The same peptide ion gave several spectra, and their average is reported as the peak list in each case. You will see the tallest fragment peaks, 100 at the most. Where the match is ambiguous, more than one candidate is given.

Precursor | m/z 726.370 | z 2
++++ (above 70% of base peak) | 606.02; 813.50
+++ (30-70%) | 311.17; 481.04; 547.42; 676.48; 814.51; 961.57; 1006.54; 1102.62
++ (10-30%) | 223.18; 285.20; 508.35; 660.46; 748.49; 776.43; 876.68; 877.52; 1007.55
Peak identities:
- y4, 547.42
- y5, 676.48
- y6, 813.50
- y7 2+, 481.04
- y9 2+, 606.02
- b7, 776.43
- b9, 1006.54
- b4-H2O, 311.17
- a7, 748.49
- y6 isotope, 814.51
- b9 isotope, 1007.55
Best hit: AGLSYFHETIWK (99%)
Elemental formula: C70H98N16O18
Monoisotopic mass: 1450.7245 Da
Intensity explained: 74%
Bonds covered: 6 of 11

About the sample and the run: The sample analysed here came from Zea mays. Peptides were fragmented with HCD. Fragment masses are of low resolution, good to about 0.5 m/z.